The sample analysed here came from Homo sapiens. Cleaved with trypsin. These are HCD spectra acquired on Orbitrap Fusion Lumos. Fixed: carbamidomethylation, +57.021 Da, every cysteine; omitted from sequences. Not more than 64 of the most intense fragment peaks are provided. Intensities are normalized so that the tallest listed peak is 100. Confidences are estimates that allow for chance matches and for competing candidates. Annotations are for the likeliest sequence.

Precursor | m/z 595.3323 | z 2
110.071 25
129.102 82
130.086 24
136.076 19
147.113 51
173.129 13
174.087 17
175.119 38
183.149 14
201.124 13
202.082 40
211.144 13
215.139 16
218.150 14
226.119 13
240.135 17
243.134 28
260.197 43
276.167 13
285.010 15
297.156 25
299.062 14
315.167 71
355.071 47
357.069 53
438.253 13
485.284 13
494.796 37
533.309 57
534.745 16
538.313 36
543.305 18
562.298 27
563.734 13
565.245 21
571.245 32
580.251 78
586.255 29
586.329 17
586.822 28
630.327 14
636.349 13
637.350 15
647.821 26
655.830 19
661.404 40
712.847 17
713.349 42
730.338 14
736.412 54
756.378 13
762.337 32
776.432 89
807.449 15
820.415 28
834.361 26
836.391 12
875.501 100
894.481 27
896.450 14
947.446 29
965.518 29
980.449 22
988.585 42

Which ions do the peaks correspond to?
{"129.102": "y1-H2O", "130.086": "y1-NH3", "147.113": "y1", "174.087": "a2", "201.124": "y2-NH3", "202.082": "b2", "218.150": "y2", "297.156": "b3-H2O", "315.167": "b3", "438.253": "y8 2+", "494.796": "y9 2+", "533.309": "y5", "538.313": "y10 2+", "586.329": "precursor-H2O 2+", "586.822": "precursor-NH3 2+", "661.404": "y6", "776.432": "y7", "875.501": "y8", "988.585": "y9"}

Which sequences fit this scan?
NSLVDKPFAAK
Reliability: very high